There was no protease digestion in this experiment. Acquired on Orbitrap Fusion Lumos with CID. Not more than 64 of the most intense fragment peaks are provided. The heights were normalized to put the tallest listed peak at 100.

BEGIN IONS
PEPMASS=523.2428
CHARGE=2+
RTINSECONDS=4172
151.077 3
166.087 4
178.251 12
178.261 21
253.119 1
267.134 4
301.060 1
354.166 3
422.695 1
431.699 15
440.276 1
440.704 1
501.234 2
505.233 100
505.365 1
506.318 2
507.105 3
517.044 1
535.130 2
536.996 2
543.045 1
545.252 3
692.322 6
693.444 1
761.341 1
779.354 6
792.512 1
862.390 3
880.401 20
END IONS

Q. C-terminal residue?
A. The residue is phenylalanine (F).

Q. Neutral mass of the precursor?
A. Result 1044.471 Da; calc: (m/z − 1.00728) × 2.

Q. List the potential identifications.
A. HYPFFSTF 99%

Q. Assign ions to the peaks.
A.
  166.087 y1
  267.134 y2
  354.166 y3
  501.234 y4
  545.252 b4
  692.322 b5
  779.354 b6
  880.401 b7
  440.704 b7++
  761.341 b6-H2O
  862.390 b7-H2O
  431.699 b7-H2O++

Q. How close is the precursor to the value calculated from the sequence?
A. m/z calculated: 523.2425. Resulting error: +0.5 ppm.

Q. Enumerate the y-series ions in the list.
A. y1, y2, y3 and y4.

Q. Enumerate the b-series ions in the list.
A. b4, b5, b6 and b7.

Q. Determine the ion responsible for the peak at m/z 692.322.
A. The identity of the m/z 692.322 peak is b5: the first 5 residues (HYPFF), charge 1+.